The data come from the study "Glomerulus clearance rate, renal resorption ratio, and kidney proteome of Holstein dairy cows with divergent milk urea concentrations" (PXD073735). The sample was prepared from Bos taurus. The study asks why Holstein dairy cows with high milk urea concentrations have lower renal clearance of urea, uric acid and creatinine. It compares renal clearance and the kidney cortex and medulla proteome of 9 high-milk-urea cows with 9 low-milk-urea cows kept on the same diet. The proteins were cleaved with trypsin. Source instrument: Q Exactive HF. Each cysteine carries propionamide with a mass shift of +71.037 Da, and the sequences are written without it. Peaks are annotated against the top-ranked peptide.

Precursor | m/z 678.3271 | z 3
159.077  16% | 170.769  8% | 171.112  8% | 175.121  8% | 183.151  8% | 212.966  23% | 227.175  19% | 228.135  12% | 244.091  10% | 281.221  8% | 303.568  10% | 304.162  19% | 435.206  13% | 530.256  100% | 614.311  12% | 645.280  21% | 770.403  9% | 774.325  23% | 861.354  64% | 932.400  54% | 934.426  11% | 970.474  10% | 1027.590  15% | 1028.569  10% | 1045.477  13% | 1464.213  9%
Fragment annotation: 530.256 [y4], 861.354 [y7], 932.400 [y8], 774.325 [y6], 645.280 [y5], 304.162 [y2], 227.175 [int. IL], 159.077 [b2], 1045.477 [y9], 614.311 [b6], 228.135 [int. VQ], 970.474 [b10-H2O], 244.091 [int. QD], 175.121 [y1], 171.112 [int. AV]
Peptide call: SAVQDLSSSILASEDPEER
Posterior probability: 0.99
Modified residues: none
Elemental formula: C83H137N23O36
Calculated mass: 2031.9597 Da
Matched intensity: 76%
Bond coverage: 10 of 18
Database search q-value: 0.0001
From protein: Presenilin-1 (PSEN1, Q9XT97)
Residues: 370-388
Organism: Bos taurus
Measured neutral mass: 2031.959 Da
Order not fixed by the main ion series: S1-A2, V3-L6, S7-I10, P16-E17